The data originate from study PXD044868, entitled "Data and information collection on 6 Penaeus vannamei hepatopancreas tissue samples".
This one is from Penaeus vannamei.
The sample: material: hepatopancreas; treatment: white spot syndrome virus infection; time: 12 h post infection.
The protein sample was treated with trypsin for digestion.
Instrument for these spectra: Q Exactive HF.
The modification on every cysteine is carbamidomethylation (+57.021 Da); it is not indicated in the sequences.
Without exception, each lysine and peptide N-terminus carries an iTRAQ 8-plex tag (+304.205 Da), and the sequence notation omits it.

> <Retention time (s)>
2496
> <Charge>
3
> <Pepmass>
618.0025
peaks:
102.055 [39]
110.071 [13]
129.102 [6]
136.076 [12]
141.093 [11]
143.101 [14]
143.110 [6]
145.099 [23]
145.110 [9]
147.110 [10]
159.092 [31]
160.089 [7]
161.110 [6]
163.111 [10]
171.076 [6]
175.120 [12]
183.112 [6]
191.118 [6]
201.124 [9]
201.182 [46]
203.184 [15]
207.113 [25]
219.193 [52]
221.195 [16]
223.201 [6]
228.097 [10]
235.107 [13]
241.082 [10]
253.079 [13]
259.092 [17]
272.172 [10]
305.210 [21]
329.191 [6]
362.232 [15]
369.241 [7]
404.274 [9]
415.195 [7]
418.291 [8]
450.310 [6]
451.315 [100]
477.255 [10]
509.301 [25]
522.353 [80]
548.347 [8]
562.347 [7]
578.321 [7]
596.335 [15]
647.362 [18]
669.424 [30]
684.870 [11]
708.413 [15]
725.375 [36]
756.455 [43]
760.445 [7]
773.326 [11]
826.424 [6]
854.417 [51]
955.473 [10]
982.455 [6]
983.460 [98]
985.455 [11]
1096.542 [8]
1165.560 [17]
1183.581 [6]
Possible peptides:
* GFSEEEISFAK, 0.99
Modified residues: only the fixed ones
Formula: C70[13C]14H130N18[15N]2O26
Calculated mass: 1850.9876 Da
Bonds covered: 10 of 10
Source protein: Mannosyl-oligosaccharide glucosidase (C7M84_009249, A0A3R7Q9X2)
Precursor neutral mass: 1850.986 Da
Residues whose order the peaks leave open: none
Annotation: 451.315 (y1), 522.353 (y2), 669.424 (y3), 756.455 (y4), 362.232 (b1), 509.301 (b2), 596.335 (b3), 725.375 (b4), 854.417 (b5), 983.460 (b6), 1096.542 (b7), 1183.581 (b8), 578.321 (b3-H2O), 1165.560 (b8-H2O), 826.424 (a5), 183.112 (IS-H2O internal), 201.124 (IS internal), 207.113 (FS-CO internal), 235.107 (FS internal), 241.082 (EE-H2O internal), 259.092 (EE internal), 102.055 (immonium E), 305.210 (intact tag)